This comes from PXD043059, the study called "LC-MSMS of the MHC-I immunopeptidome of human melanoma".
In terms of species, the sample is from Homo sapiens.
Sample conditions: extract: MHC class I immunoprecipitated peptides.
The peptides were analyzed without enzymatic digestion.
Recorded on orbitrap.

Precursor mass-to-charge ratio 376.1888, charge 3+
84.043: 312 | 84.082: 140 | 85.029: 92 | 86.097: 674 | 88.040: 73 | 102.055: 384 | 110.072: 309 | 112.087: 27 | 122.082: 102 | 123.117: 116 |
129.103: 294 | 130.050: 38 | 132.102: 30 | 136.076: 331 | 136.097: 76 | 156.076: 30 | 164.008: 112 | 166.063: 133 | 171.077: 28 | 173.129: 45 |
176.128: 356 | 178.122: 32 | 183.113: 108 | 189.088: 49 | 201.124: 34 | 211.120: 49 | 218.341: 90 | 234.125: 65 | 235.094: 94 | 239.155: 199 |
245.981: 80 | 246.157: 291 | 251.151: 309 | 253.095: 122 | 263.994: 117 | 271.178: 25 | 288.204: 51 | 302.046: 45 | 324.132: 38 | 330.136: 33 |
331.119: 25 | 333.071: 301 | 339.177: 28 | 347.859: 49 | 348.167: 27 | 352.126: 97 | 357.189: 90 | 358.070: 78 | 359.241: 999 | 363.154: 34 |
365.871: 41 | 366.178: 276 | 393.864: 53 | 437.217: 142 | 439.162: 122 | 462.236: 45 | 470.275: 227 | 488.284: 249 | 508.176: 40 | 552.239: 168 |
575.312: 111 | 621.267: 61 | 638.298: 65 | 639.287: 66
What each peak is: 86.097 [imm(L/I)], 88.040 [imm(D)], 102.055 [imm(E)], 110.072 [imm(H)], 112.087 [imm(R-NH3)], 132.102 [y1+], 251.151 [b2+], 253.095 [internal-HD], 271.178 [y2-NH3+], 288.204 [y2+], 324.132 [internal-HDA], 339.177 [internal-EAR-H2O], 348.167 [b3-H2O+], 357.189 [internal-EAR], 359.241 [y3+], 366.178 [b3+], 437.217 [b4+], 439.162 [internal-HDAD], 470.275 [y4-H2O+], 488.284 [y4+], 552.239 [b5+], 575.312 [y5+], 621.267 [b6-H2O+]
Likeliest peptide: IHDADSEARI
Est. probability: 99%
Other candidates: none found
Molecular formula: C46H75N15O18
Cleavages seen: 8 of 9
Protein match: CLIP-associating protein 1 (CLASP1, Q7Z460)
Neutral mass: 1125.545 Da
Residues the ladder does not order: I1-H2